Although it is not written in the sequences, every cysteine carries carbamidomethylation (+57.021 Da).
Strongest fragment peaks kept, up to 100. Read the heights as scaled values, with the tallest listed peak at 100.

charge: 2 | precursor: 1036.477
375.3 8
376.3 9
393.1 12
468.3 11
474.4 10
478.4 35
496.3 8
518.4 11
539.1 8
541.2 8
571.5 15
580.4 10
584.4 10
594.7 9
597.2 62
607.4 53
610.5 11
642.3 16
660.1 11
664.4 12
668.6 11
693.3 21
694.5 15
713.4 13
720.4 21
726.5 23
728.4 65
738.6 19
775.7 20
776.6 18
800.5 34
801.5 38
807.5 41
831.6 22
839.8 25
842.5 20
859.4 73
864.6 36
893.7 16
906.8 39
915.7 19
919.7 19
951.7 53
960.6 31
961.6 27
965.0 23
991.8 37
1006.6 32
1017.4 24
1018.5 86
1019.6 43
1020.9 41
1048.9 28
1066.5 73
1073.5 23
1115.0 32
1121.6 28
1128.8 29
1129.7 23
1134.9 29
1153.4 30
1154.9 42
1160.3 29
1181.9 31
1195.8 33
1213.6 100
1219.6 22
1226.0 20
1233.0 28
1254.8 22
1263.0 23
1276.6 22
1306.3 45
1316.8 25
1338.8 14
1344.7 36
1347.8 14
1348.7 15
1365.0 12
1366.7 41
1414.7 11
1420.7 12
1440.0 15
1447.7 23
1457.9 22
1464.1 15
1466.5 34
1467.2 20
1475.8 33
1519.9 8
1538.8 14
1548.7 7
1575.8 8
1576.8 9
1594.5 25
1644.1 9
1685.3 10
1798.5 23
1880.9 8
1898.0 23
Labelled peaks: 468.3: b4, 478.4: y4, 580.4: b5-NH3, 607.4: y5, 720.4: y6, 728.4: b6, 738.6: y13^2, 807.5: y7, 859.4: b7, 951.7: y9, 1006.6: b8, 1066.5: y10, 1121.6: b9, 1213.6: y11, 1344.7: y12, 1447.7: b13-H2O, 1475.8: y13, 1880.9: b17-NH3, 1898.0: b17
Likeliest peptide: (+26.02)-VLDNEMMFDGSSIEGFVR
Match confidence: very likely
Calculated mass: 2070.9391 Da | Cleavages seen: 11 of 17 | Precursor neutral mass: 2070.939 Da | Order taken from the database: V1-N4, G10-S11, G15-V17

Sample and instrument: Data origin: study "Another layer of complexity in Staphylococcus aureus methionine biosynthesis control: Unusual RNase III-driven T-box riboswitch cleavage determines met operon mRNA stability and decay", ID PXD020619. The sample material stems from Staphylococcus aureus subsp. aureus str. Newman. Recorded for this sample: strain: Newman; material: cells; medium: chemically defined medium without methionine; treatment: methionine addition after methionine deprivation; dose: 10 mM methionine. Proteolytic enzyme: trypsin. Expect fragment mass errors of up to 0.5 m/z.